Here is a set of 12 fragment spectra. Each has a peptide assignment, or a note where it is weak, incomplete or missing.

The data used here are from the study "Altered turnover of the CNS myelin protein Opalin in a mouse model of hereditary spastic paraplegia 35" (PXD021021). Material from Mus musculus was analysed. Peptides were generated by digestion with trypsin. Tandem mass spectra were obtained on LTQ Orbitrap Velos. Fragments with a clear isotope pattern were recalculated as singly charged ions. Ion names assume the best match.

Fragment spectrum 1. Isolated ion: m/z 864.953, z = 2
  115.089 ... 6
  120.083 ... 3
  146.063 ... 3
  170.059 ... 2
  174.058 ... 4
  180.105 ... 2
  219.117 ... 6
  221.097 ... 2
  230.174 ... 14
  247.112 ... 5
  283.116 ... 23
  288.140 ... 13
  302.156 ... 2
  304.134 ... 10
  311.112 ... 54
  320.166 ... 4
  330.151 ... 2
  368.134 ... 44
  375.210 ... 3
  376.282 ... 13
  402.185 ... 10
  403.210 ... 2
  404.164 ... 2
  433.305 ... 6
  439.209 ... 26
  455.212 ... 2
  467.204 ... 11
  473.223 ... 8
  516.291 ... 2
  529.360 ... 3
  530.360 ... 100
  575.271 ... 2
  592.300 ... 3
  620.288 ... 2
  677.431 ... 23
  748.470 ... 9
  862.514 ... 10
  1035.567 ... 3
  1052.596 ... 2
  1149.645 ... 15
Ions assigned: 376.282 (y1+), 433.305 (y2+), 677.431 (y4+), 1149.645 (y8+), 467.204 (b5+), 529.360 (y3-NH3+), 439.209 (a5+), 230.174 (cleaved tag)
Top candidate: HGSANINDRSMLGK[+229.1629] - 85%; else other - 15%
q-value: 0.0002 | Protein: phospholipase D (Pld1, F6WKY8) | Protein positions: 706-719

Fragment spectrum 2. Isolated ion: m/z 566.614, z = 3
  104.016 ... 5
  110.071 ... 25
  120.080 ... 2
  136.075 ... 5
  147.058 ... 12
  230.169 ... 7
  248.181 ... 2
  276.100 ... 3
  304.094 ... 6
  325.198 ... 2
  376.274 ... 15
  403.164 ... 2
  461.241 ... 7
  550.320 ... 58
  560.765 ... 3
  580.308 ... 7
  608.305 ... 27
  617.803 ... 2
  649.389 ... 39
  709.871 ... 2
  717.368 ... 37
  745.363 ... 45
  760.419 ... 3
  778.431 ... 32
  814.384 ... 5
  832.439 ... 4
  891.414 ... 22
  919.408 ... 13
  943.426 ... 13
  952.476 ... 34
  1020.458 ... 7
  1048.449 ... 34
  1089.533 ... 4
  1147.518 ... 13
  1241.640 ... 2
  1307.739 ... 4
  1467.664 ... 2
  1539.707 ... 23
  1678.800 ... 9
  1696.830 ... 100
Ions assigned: 376.274 (y1+), 550.320 (y2+), 649.389 (y3+), 325.198 (y3++), 778.431 (y4+), 952.476 (y5+), 1089.533 (y6+), 461.241 (b2+), 608.305 (b3+), 745.363 (b4+), 919.408 (b5+), 1048.449 (b6+), 1147.518 (b7+), 760.419 (y4-H2O+), 580.308 (a3+), 717.368 (a4+), 891.414 (a5+), 1020.458 (a6+), 1696.830 (prec+), 276.100 (int C[+71.0371]E-CO), 304.094 (int C[+71.0371]E), 403.164 (int C[+71.0371]EV), 110.071 (immonium H), 120.080 (immonium F), 230.169 (cleaved tag)
Top candidate: [+229.1629]-GC[+71.0371]FHC[+71.0371]EVC[+71.0371]K[+229.1629] with an M+1 precursor - 90%
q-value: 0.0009 | Protein: LIM zinc-binding domain-containing Nebulette (Nebl, Q9DC07) | Protein positions: 28-36

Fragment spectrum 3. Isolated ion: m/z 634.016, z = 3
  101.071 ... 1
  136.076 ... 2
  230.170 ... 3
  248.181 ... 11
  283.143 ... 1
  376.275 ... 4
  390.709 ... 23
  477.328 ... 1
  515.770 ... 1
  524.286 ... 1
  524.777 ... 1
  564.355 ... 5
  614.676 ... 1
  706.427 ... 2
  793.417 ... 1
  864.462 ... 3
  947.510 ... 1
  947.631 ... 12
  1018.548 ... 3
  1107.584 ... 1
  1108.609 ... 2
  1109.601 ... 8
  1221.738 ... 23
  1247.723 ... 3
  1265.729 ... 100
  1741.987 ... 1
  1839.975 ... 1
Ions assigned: 376.275 (y1+), 477.328 (y2+), 564.355 (y3+), 706.427 (y5+), 793.417 (b8+), 864.462 (b9+), 524.777 (b11-H2O++), 101.071 (immonium Q), 230.170 (cleaved tag)
Top candidate: AALAHSEIATTQAASTK[+229.1629] - 90%
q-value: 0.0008 | Protein: Plectin (Plec, Q9QXS1) | Protein positions: 2752-2768

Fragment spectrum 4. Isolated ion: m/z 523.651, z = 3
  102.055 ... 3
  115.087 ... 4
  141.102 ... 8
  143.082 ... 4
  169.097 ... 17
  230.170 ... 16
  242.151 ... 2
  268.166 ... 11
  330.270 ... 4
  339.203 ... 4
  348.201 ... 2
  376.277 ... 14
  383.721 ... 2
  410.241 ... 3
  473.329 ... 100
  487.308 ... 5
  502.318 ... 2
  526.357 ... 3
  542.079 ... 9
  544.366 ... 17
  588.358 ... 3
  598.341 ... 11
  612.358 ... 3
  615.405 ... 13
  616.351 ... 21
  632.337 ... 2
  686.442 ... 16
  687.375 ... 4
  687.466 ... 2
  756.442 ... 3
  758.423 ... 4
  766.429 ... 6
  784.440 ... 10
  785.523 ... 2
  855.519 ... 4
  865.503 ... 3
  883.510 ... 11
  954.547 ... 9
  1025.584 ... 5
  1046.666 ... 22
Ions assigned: 376.277 (y1+), 473.329 (y2+), 544.366 (y3+), 615.405 (y4+), 686.442 (y5+), 616.351 (b3+), 784.440 (b5+), 883.510 (b6+), 954.547 (b7+), 1025.584 (b8+), 526.357 (y3-H2O+), 598.341 (b3-H2O+), 348.201 (b4-H2O++), 766.429 (b5-H2O+), 383.721 (b5-H2O++), 865.503 (b6-H2O+), 102.055 (a1+), 588.358 (a3+), 756.442 (a5+), 855.519 (a6+), 115.087 (int AA-CO), 141.102 (int PA-CO), 143.082 (int AA), 169.097 (int PA), 242.151 (int AVA), 268.166 (int PAV), 339.203 (int PAVA), 410.241 (int PAVAA), 487.308 (int EK[+229.1629]), 230.170 (cleaved tag)
Top candidate: EEK[+229.1629]PAVAAAPK[+229.1629] - 98%
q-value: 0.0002 | Protein: Alpha-crystallin B chain (Cryab, P23927) | Protein positions: 164-174

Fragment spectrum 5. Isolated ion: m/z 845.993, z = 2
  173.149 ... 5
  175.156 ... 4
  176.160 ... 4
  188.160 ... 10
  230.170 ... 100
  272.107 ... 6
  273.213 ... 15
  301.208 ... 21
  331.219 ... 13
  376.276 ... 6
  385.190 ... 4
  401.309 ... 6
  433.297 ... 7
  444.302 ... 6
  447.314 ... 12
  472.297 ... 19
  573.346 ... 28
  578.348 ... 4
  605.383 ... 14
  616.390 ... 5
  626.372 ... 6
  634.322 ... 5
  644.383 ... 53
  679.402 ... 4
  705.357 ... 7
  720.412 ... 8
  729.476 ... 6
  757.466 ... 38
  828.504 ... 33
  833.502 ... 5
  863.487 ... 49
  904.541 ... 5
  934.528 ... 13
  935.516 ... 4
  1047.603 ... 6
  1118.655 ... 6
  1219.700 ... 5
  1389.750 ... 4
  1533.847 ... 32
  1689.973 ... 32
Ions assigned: 376.276 (y1+), 433.297 (y2+), 605.383 (y4+), 720.412 (y5+), 833.502 (y6+), 904.541 (y7+), 1118.655 (y9+), 1389.750 (y11+), 301.208 (b1+), 273.213 (a1+), 1689.973 (prec+), 230.170 (cleaved tag)
Top candidate: [+229.1629]-APC[+71.0371]LTALDTAGK[+229.1629] with an M+1 precursor - 90%
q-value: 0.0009 | Protein: Disco-interacting protein 2 homolog A (Dip2a, Q8BWT5) | Protein positions: 301-312

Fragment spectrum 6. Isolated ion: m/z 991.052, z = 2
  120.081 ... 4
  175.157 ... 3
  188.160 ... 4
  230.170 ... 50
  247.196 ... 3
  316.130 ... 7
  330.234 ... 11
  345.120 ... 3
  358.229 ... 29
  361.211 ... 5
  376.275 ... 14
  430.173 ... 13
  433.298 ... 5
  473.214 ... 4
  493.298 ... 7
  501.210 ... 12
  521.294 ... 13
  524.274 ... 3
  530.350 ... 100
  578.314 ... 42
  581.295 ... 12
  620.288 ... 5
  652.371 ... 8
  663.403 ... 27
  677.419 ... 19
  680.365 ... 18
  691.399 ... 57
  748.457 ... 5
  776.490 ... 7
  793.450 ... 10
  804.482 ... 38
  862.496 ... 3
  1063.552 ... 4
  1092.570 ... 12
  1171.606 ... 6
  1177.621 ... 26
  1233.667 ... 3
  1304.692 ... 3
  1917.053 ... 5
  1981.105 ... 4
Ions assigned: 376.275 (y1+), 433.298 (y2+), 530.350 (y3+), 677.419 (y4+), 748.457 (y5+), 862.496 (y6+), 1177.621 (y8+), 358.229 (b1+), 521.294 (b2+), 578.314 (b3+), 691.399 (b4+), 804.482 (b5+), 1304.692 (b9+), 1063.552 (y7-NH3+), 330.234 (a1+), 493.298 (a2+), 663.403 (a4+), 776.490 (a5+), 1981.105 (prec+), 316.130 (int PW[+31.9898]), 430.173 (int PW[+31.9898]N), 501.210 (int PW[+31.9898]NA), 120.081 (immonium F), 230.170 (cleaved tag)
Top candidate: [+229.1629]-QYGIIPW[+31.9898]NAFPGK[+229.1629] - 90%
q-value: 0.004 | Protein: Neuronal membrane glycoprotein M6-b (Gpm6b, P35803) | Protein positions: 231-243

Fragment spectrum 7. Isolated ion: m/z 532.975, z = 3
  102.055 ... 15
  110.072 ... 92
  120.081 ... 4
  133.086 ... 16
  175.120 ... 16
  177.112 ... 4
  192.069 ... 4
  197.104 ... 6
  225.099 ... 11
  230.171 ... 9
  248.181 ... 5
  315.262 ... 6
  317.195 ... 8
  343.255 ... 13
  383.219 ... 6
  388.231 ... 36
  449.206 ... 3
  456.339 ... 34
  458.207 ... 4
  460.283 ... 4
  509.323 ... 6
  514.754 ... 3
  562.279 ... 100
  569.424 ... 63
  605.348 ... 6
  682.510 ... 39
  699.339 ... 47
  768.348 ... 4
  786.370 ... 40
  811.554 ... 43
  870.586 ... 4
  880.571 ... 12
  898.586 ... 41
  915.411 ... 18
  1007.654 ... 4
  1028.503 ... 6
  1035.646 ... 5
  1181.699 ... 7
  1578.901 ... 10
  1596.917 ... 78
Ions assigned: 175.120 (y1+), 317.195 (y3+), 388.231 (y4+), 562.279 (y5+), 699.339 (y6+), 786.370 (y7+), 915.411 (y8+), 458.207 (y8++), 1028.503 (y9+), 514.754 (y9++), 343.255 (b1+), 456.339 (b2+), 569.424 (b3+), 682.510 (b4+), 811.554 (b5+), 898.586 (b6+), 1035.646 (b7+), 605.348 (b8++), 449.206 (y8-H2O++), 880.571 (b6-H2O+), 509.323 (b7-H2O++), 315.262 (a1+), 870.586 (a6+), 1007.654 (a7+), 1596.917 (prec+), 197.104 (int SH-CO), 225.099 (int SH), 102.055 (immonium E), 110.072 (immonium H), 230.171 (cleaved tag)
Top candidate: [+229.1629]-IILLESHC[+71.0371]AAAR - 99%
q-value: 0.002 | Protein: Myelin-associated glycoprotein (Mag, P20917) | Protein positions: 414-425 | Cleavage: one end was not made by the enzyme

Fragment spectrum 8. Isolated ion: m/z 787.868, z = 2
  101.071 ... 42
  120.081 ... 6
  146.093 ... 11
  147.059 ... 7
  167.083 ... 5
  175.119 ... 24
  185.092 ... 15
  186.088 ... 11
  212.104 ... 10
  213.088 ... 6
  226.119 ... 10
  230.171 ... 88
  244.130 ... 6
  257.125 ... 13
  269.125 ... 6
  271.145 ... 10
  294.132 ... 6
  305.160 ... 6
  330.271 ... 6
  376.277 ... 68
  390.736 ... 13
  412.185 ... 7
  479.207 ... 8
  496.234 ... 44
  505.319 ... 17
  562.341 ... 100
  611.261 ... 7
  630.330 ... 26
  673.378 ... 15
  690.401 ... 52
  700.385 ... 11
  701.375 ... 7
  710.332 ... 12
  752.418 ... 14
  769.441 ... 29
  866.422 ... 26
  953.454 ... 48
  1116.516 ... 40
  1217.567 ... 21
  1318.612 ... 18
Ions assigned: 175.119 (y1+), 496.234 (y3+), 611.261 (y4+), 710.332 (y5+), 866.422 (y7+), 953.454 (y8+), 1116.516 (y9+), 1217.567 (y10+), 1318.612 (y11+), 257.125 (b3+), 305.160 (y2-NH3+), 479.207 (y3-NH3+), 101.071 (a2+), 226.119 (int SGV-H2O), 244.130 (int SGV), 120.081 (immonium F)
Top candidate: AGQTTYSGVVDC[+71.0371]FR - 99%
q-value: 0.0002 | Protein: Electrogenic aspartate/glutamate antiporter SLC25A12, mitochondrial (Slc25a12, Q8BH59) | Protein positions: 552-565

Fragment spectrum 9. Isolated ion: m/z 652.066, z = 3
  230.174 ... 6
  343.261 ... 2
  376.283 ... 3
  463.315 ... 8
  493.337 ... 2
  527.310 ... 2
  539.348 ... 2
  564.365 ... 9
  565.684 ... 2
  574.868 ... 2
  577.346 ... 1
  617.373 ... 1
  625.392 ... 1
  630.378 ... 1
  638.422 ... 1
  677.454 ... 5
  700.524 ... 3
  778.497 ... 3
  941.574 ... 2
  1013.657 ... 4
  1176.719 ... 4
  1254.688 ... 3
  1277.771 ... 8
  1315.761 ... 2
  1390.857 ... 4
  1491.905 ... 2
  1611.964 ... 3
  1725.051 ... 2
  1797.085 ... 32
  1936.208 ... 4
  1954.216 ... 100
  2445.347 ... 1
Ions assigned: 376.283 (y1+), 463.315 (y2+), 564.365 (y3+), 677.454 (y4+), 778.497 (y5+), 941.574 (y6+), 1254.688 (y9+), 1611.964 (y10+), 343.261 (b1+), 700.524 (b2+), 1013.657 (b5+), 1176.719 (b6+), 1277.771 (b7+), 1390.857 (b8+), 1491.905 (b9+), 630.378 (b7-H2O++), 1954.216 (prec+), 230.174 (cleaved tag)
Top candidate: [+229.1629]-IK[+229.1629]PSEYTLTSK[+229.1629] - 99%
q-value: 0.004 | Protein: Choline transporter-like protein 1 (Slc44a1, Q6X893) | Protein positions: 143-153 | Cleavage: one end was not made by the enzyme

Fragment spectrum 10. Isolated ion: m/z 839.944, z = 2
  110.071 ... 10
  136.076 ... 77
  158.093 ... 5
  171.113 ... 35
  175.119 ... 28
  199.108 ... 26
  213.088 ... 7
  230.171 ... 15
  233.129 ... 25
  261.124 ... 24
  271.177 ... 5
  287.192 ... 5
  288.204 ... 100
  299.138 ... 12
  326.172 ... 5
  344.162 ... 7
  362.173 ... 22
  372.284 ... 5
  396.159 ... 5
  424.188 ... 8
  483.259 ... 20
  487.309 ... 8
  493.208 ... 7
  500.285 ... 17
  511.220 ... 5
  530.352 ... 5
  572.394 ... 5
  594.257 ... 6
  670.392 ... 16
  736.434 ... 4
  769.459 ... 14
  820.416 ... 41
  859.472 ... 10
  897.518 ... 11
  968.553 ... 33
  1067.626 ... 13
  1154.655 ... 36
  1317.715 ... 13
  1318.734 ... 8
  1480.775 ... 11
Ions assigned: 175.119 (y1+), 820.416 (y7+), 287.192 (b1+), 487.309 (b3+), 859.472 (b7+), 158.093 (y1-NH3+), 372.284 (a2+), 230.171 (cleaved tag)
Top candidate: [+229.1629]-GLSISGN[+0.9840]GPC[+71.0371]LGFR - 45%; else other - 55%

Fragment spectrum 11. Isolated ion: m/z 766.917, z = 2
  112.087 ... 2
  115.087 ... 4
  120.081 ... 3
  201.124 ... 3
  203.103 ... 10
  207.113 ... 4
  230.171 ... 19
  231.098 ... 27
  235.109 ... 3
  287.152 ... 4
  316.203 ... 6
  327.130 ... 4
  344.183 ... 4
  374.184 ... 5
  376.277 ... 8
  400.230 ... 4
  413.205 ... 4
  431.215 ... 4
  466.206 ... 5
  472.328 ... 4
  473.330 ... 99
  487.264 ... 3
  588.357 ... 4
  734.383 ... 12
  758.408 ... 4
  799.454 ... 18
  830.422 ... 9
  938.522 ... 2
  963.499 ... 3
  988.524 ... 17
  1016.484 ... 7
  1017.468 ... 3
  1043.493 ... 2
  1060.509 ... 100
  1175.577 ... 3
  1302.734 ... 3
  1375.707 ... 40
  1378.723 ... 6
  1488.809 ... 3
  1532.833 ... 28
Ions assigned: 376.277 (y1+), 473.330 (y2+), 588.357 (y3+), 799.454 (y5+), 400.230 (y5++), 1302.734 (y9+), 231.098 (b2+), 344.183 (b3+), 431.215 (b4+), 734.383 (b6+), 1060.509 (b9+), 938.522 (y6-NH3+), 413.205 (b4-H2O+), 203.103 (a2+), 758.408 (prec-NH3++), 1532.833 (prec+), 201.124 (int IS), 207.113 (int SF-CO), 235.109 (int SF), 327.130 (int PND), 112.087 (immonium R-NH3), 120.081 (immonium F), 230.171 (cleaved tag)
Top candidate: TEISFRPNDPK[+229.1629] - 99%
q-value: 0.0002 | Protein: Sodium/potassium-transporting ATPase subunit beta-1 (Atp1b1, P14094) | Protein positions: 86-96

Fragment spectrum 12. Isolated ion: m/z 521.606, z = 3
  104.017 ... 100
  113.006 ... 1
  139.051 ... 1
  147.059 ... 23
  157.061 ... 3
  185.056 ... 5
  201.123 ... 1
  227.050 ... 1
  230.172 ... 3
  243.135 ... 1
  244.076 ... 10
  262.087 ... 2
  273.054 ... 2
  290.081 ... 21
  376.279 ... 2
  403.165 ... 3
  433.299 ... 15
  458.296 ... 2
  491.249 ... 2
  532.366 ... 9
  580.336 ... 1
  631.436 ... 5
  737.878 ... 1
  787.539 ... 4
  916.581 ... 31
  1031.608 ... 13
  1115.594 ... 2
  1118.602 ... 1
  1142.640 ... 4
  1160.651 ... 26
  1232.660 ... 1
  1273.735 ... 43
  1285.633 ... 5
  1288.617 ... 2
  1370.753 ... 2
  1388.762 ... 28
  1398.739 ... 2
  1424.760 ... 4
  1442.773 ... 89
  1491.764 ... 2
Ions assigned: 376.279 (y1+), 433.299 (y2+), 532.366 (y3+), 631.436 (y4+), 787.539 (y5+), 916.581 (y6+), 1031.608 (y7+), 1160.651 (y8+), 1273.735 (y9+), 1388.762 (y10+), 290.081 (b2+), 403.165 (b3+), 1142.640 (y8-H2O+), 1370.753 (y10-H2O+), 147.059 (a1+), 262.087 (a2+), 243.135 (int LE), 230.172 (cleaved tag)
Top candidate: C[+71.0371]DLEDERVVGK[+229.1629] - 99%
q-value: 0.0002